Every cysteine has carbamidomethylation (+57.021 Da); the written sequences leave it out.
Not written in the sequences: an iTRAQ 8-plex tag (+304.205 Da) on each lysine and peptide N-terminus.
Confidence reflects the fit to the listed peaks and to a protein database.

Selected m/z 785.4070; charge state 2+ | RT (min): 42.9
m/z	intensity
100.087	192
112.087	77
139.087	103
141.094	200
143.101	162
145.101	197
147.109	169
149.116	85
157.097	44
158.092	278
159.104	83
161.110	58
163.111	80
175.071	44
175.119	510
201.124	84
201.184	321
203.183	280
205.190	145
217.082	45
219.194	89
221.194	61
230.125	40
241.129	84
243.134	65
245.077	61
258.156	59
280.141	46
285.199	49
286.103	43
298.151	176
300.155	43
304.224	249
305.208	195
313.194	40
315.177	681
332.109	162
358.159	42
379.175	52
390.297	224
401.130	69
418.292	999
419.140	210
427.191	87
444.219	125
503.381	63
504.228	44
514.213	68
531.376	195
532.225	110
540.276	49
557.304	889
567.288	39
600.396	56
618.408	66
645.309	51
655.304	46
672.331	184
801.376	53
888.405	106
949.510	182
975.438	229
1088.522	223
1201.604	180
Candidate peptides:
  LLSSEDIEGM(ox)R, confident
Modifications: oxidation on M10
Elemental formula: C58[13C]7H112N17[15N]O24S
Calculated mass: 1568.8023 Da
Mass error: -1.8 ppm
Share of listed intensity explained: 59%
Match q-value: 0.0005
Precursor neutral mass: 1568.799 Da
Stretches of unproven order: S4-D6, I7-E8, G9-M10
Annotation:
418.292  b1+
557.304  y5-CH4SO+
315.177  y3-CH4SO+
175.119  y1+
158.092  y1-NH3+
975.438  y9-CH4SO+
390.297  a1+
1088.522  y10-CH4SO+
419.140  int. SSED
305.208  cleaved tag
531.376  b2+
672.331  y6-CH4SO+
949.510  b6+
332.109  int. SED
444.219  y4-CH4SO+
888.405  y8-CH4SO+
112.087  R-NH3 immonium
618.408  b3+
503.381  a2+
258.156  y2-CH4SO+
600.396  b3-H2O+
801.376  y7-CH4SO+
379.175  y3+
300.155  int. IEG
358.159  int. EDI

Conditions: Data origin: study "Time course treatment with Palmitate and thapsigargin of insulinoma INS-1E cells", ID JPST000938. The origin of the sample is Rattus rattus. Experimental condition: material: INS-1E insulinoma cells; strain: INS-1E. Cleavage enzyme: trypsin. Precursors were fragmented using HCD; instrument: LTQ Orbitrap Velos.